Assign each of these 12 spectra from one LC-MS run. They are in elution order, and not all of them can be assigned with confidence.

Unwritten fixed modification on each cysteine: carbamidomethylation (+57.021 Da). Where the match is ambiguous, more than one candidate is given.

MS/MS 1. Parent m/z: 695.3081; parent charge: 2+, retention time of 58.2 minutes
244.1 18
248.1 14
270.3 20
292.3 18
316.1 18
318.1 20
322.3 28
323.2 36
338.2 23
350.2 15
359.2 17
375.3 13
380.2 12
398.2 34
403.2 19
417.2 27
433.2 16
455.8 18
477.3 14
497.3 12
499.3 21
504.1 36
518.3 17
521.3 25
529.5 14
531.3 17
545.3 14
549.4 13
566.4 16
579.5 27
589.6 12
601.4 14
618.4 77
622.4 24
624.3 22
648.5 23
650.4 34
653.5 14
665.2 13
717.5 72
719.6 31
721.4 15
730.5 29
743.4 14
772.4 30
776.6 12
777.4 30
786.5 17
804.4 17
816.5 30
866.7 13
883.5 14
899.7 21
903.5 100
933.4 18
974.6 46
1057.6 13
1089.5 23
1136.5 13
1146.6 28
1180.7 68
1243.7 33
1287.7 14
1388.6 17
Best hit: AGN[Deamidated]GDAWVQDGNGK (0.95)
Theoretical neutral mass: 1388.5957 Da; Precursor neutral mass: 1388.602 Da
Peaks accounted for: 244.1 (b3) | 318.1 (y3) | 359.2 (y7++) | 375.3 (y4) | 398.2 (b5-H2O) | 545.3 (y10++) | 618.4 (y6) | 717.5 (y7) | 772.4 (b8) | 883.5 (b9-NH3) | 903.5 (y8) | 974.6 (y9) | 1089.5 (y10) | 1146.6 (y11) | 1243.7 (b13)

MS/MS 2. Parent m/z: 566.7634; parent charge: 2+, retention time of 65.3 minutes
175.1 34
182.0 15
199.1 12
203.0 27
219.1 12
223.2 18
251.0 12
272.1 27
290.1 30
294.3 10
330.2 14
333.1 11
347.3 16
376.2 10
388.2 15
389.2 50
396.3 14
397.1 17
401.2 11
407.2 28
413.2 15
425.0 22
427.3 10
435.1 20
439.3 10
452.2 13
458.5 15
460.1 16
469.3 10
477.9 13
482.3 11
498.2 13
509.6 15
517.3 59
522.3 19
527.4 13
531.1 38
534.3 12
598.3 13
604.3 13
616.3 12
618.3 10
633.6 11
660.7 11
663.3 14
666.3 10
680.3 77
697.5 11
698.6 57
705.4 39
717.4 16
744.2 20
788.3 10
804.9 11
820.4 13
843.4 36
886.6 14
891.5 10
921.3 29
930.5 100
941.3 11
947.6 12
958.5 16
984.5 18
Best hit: MASYYQAE[Methyl]R (0.90)
Theoretical neutral mass: 1131.5019 Da; Precursor neutral mass: 1131.512 Da
Peaks accounted for: 175.1 (y1 or a2) | 203.0 (b2) | 272.1 (b3-H2O) | 290.1 (b3) | 389.2 (y3) | 435.1 (b4-H2O) | 517.3 (y4) | 616.3 (b5) | 663.3 (y5-NH3) | 680.3 (y5) | 744.2 (b6) | 843.4 (y6) | 930.5 (y7) | 941.3 (b8-NH3) | 958.5 (b8)

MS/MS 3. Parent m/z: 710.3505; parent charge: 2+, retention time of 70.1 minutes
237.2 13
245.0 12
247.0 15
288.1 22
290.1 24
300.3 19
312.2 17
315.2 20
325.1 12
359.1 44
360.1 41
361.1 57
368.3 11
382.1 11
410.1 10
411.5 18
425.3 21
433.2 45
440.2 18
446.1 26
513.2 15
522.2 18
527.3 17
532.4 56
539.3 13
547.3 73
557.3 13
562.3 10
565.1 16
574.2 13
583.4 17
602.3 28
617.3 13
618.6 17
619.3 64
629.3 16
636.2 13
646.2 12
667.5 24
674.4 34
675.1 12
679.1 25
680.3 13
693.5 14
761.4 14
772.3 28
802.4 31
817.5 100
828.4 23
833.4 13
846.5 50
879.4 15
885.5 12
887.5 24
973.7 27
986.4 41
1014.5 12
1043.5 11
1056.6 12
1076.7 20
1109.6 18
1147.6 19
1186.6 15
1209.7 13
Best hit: DADSGGVDAVVAQSK via the M+1 peak (0.25)
Precursor neutral mass: 1418.686 Da (M+1 peak)
Peaks accounted for: 361.1 (a4) | 433.2 (y4) | 446.1 (b5) | 532.4 (y5) | 602.3 (b7) | 817.5 (y8) | 887.5 (b10) | 973.7 (y10) | 986.4 (b11)

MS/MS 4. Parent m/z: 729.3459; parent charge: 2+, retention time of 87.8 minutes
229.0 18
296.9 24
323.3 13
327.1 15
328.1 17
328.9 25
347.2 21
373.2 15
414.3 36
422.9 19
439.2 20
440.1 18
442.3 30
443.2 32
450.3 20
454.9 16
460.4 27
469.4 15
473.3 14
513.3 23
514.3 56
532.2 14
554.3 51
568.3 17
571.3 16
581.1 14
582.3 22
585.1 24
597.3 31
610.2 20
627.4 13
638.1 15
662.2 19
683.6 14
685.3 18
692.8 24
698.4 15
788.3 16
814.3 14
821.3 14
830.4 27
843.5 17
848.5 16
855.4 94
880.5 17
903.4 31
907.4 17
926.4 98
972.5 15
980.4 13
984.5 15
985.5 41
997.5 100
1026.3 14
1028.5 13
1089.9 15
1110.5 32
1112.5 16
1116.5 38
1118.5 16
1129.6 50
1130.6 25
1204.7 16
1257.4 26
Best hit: QAFLAANMCSESK via the M+1 peak (0.90)
Theoretical neutral mass: 1455.6486 Da; Precursor neutral mass: 1456.677 Da (M+1 peak)
Peaks accounted for: 347.2 (b3) | 442.3 (b4-H2O) | 443.2 (b4-NH3) | 450.3 (y4) | 460.4 (b4) | 513.3 (b5-H2O) | 514.3 (b5-NH3) | 610.2 (y5) | 698.4 (b7-H2O) | 830.4 (b8-NH3) | 855.4 (y7) | 926.4 (y8) | 997.5 (y9) | 1110.5 (y10)

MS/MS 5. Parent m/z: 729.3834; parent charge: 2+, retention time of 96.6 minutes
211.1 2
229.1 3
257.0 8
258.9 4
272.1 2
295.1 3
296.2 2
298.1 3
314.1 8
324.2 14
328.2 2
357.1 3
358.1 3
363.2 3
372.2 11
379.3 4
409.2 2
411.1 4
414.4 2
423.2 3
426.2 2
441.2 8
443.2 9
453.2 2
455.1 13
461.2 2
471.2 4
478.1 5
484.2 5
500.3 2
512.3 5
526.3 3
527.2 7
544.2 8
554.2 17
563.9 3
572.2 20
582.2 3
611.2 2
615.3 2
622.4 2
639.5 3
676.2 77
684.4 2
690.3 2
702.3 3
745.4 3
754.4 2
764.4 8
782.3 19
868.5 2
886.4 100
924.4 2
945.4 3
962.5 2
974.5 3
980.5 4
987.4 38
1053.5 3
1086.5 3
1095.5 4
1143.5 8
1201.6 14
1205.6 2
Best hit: IE[Methyl]DVTPIPTDSTR (0.90)
Theoretical neutral mass: 1456.7409 Da; Precursor neutral mass: 1456.752 Da
Peaks accounted for: 229.1 (a2) | 257.0 (b2) | 363.2 (y3) | 372.2 (b3) | 443.2 (a4) | 453.2 (b4-H2O) | 471.2 (b4) | 478.1 (y4) | 544.2 (a5) | 554.2 (b5-H2O) | 572.2 (b5) | 676.2 (y6) | 754.4 (a7) | 764.4 (b7-H2O) | 782.3 (b7) | 868.5 (y8-H2O) | 886.4 (y8) | 962.5 (b9-H2O) | 980.5 (b9) | 987.4 (y9) | 1086.5 (y10) | 1095.5 (b10) | 1201.6 (y11)

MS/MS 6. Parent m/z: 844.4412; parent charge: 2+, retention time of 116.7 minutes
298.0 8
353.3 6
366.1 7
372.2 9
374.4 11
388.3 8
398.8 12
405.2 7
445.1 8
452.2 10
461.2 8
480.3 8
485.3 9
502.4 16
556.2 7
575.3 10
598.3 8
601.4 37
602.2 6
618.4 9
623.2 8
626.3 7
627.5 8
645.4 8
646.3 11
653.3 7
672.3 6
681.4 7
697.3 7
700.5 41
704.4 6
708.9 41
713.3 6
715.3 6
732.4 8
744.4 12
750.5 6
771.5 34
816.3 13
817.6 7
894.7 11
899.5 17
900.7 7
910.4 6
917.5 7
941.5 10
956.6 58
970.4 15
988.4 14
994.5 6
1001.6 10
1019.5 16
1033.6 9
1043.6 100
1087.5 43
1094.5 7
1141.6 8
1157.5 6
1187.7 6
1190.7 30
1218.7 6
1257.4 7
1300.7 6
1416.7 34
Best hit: EAAPQ[Deamidated]FSGQAVVNGAIK (0.98)
Theoretical neutral mass: 1686.8577 Da; Precursor neutral mass: 1686.868 Da
Peaks accounted for: 388.3 (y4) | 480.3 (b5-H2O) | 485.3 (y5-NH3) | 502.4 (y5) | 601.4 (y6) | 602.2 (y6 iso1) | 645.4 (b6) | 700.5 (y7) | 704.4 (a7) | 708.9 (y14++) | 715.3 (b7-NH3) | 732.4 (b7) | 744.4 (y15++) | 771.5 (y8) | 899.5 (y9 or b9-H2O) | 917.5 (b9) | 956.6 (y10) | 970.4 (b10-H2O) | 988.4 (b10) | 1043.6 (y11) | 1087.5 (b11) | 1190.7 (y12) | 1300.7 (b13) | 1416.7 (y14)

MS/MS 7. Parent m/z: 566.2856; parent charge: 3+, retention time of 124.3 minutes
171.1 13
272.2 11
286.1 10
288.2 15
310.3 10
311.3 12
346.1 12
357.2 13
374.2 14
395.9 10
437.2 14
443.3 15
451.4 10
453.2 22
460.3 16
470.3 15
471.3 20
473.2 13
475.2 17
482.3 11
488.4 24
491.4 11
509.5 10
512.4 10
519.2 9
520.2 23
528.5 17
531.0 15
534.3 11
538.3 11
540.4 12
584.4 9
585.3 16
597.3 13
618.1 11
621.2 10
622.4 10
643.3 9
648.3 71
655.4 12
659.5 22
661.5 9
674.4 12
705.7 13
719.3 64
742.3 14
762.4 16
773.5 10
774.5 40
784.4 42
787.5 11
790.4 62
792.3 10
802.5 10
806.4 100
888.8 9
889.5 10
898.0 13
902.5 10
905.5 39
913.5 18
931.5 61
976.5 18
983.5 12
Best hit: ISAEIEYVAACNGGLK via the M+2 peak (0.90)
Theoretical neutral mass: 1693.8345 Da; From protein: Voltage-dependent anion-selective channel, putative (CGC20_37120, A0A3S5H503); Position in protein: 67-82; Precursor neutral mass: 1695.835 Da (M+2 peak)
Peaks accounted for: 272.2 (b3) | 357.2 (y4-NH3) | 374.2 (y4) | 395.9 (y8++) | 453.2 (b8++) | 470.3 (y5-H2O) | 471.3 (y5-NH3) | 488.4 (y5) | 643.3 (b6) | 648.3 (y6) | 661.5 (b12++) | 719.3 (y7) | 790.4 (y8) | 806.4 (b7) | 889.5 (y9) | 905.5 (b8) | 976.5 (b9)

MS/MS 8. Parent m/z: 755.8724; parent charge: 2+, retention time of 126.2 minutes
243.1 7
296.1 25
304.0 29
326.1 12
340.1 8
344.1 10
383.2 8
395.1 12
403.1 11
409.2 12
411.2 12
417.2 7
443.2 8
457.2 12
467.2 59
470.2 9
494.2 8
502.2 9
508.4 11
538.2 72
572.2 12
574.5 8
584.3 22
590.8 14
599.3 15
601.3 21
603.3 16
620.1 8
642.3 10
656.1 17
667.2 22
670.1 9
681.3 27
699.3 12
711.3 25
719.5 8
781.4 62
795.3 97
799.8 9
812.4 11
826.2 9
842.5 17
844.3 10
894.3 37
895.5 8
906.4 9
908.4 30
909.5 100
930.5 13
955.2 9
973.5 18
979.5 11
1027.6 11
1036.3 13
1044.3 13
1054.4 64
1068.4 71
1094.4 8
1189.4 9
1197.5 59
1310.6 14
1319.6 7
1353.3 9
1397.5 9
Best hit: ISIECINE[Methyl]AYER (0.55); else ISIE[Methyl]CINEAYER (0.25)
The fragments leave the site open.
Precursor neutral mass: 1509.730 Da
Peaks accounted for, taking the likeliest candidate: 296.1 (b3-H2O) | 304.0 (y2) | 443.2 (b4) | 467.2 (y3) | 538.2 (y4) | 599.3 (y9++) | 603.3 (b5) | 681.3 (y5) | 699.3 (y11++ or b6-NH3) | 795.3 (y6) | 812.4 (b7-H2O) | 908.4 (y7) | 973.5 (b8) | 1044.3 (b9) | 1068.4 (y8) | 1197.5 (y9) | 1310.6 (y10) | 1319.6 (b11-NH3) | 1397.5 (y11)

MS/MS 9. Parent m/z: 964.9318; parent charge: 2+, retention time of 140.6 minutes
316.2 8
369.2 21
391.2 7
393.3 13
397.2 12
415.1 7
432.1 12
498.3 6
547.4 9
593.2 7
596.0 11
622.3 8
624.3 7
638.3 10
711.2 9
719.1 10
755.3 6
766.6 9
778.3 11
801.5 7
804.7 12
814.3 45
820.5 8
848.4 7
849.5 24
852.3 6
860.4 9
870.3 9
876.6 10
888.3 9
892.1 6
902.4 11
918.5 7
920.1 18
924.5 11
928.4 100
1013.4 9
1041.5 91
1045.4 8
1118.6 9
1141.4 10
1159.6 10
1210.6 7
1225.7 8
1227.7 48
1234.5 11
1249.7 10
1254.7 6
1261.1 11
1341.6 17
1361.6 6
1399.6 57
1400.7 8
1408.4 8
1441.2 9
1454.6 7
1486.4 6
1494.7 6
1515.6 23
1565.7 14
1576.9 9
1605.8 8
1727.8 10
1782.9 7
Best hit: EADVDGDGQ[Deamidated]INYEEFVK (0.98)
Theoretical neutral mass: 1927.8323 Da; Precursor neutral mass: 1927.849 Da
Peaks accounted for: 316.2 (b3) | 393.3 (y3) | 397.2 (b4-H2O) | 415.1 (b4) | 814.3 (y6) | 870.3 (b9-H2O) | 888.3 (b9) | 928.4 (y7) | 1041.5 (y8) | 1210.6 (y10-NH3) | 1227.7 (y10) | 1399.6 (y12) | 1400.7 (y12 iso1)

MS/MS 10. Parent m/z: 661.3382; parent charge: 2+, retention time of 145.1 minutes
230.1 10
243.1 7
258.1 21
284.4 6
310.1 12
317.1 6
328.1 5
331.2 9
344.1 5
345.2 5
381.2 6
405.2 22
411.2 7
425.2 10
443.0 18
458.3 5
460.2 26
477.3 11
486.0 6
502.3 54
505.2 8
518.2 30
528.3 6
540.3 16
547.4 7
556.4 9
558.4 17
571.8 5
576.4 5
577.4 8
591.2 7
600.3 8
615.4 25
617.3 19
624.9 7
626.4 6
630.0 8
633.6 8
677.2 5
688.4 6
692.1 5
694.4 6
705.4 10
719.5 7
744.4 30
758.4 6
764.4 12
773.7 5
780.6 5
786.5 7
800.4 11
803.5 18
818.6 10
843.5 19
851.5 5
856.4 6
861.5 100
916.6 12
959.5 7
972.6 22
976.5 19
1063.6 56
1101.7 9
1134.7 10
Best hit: WASDPFVLTER via the M+1 peak (0.99)
Theoretical neutral mass: 1319.6510 Da; Precursor neutral mass: 1320.662 Da (M+1 peak)
Peaks accounted for: 230.1 (a2) | 258.1 (b2) | 317.1 (a3) | 345.2 (b3) | 405.2 (y3) | 460.2 (b4) | 518.2 (y4) | 600.3 (y5-NH3) | 617.3 (y5) | 764.4 (y6) | 803.5 (b7) | 843.5 (y7-H2O) | 861.5 (y7) | 916.6 (b8) | 959.5 (y8-NH3) | 976.5 (y8) | 1063.6 (y9) | 1134.7 (y10)

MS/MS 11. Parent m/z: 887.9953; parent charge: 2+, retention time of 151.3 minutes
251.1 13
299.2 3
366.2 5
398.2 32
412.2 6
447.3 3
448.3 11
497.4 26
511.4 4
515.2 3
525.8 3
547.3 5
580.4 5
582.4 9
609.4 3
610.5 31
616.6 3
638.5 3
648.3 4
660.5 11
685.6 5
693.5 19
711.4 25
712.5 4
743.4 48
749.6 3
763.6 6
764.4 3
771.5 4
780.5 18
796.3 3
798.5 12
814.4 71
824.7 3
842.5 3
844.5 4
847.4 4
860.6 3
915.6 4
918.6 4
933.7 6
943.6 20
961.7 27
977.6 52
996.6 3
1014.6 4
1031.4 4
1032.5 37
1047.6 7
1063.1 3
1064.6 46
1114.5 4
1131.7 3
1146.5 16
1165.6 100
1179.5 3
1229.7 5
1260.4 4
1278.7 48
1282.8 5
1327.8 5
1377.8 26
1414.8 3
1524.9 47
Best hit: IHFVLTSYAPVVSAE[Methyl]K (0.85)
Theoretical neutral mass: 1773.9665 Da; Precursor neutral mass: 1773.976 Da
Peaks accounted for: 251.1 (b2) | 398.2 (b3) | 448.3 (y4) | 497.4 (b4) | 547.3 (y5) | 582.4 (a5) | 610.5 (b5) | 693.5 (b6-H2O) | 711.4 (b6) | 712.5 (b6 iso1) | 743.4 (y7) | 780.5 (b7-H2O) | 798.5 (b7) | 814.4 (y8) | 943.6 (b8-H2O) | 961.7 (b8) | 977.6 (y9) | 1014.6 (b9-H2O) | 1032.5 (b9) | 1047.6 (y10-NH3) | 1064.6 (y10) | 1165.6 (y11) | 1278.7 (y12) | 1327.8 (b12) | 1377.8 (y13) | 1414.8 (b13) | 1524.9 (y14)

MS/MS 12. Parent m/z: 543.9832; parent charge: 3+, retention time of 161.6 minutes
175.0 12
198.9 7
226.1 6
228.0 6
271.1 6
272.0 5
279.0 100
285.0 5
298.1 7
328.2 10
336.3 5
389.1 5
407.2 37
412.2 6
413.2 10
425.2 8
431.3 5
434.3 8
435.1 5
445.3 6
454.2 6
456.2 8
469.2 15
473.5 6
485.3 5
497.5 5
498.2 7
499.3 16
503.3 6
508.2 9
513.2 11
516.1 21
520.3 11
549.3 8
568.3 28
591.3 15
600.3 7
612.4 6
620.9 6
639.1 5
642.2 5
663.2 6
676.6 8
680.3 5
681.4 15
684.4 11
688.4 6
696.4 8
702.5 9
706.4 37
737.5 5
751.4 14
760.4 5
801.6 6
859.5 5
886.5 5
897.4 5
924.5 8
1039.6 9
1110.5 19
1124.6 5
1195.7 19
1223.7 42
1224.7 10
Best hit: GVAGALVLSGVDAIKPY (0.99)
Theoretical neutral mass: 1628.9138 Da; Precursor neutral mass: 1628.928 Da; Cleavage: one end was not made by the enzyme
Peaks accounted for: 228.0 (b3) | 279.0 (y2) | 328.2 (a5) | 407.2 (y3) | 413.2 (b10++) | 469.2 (b6) | 503.3 (y4-NH3) | 520.3 (y4) | 568.3 (b7) | 591.3 (y5) | 612.4 (b14++) | 676.6 (b15++) | 681.4 (b8) | 706.4 (y6) | 737.5 (y15++) | 924.5 (b11) | 1039.6 (b12) | 1110.5 (b13) | 1195.7 (a14) | 1223.7 (b14) | 1224.7 (b14 iso1)

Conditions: The sample material stems from Leishmania donovani. The sample: strain: HU3; material: promastigote cells; time: mid-logarithmic growth phase; medium: RPMI with 10% fetal bovine serum and hemin. Protein digestion was performed with trypsin. Recorded on LTQ Orbitrap Velos. Fragment m/z values are accurate only to about 0.5.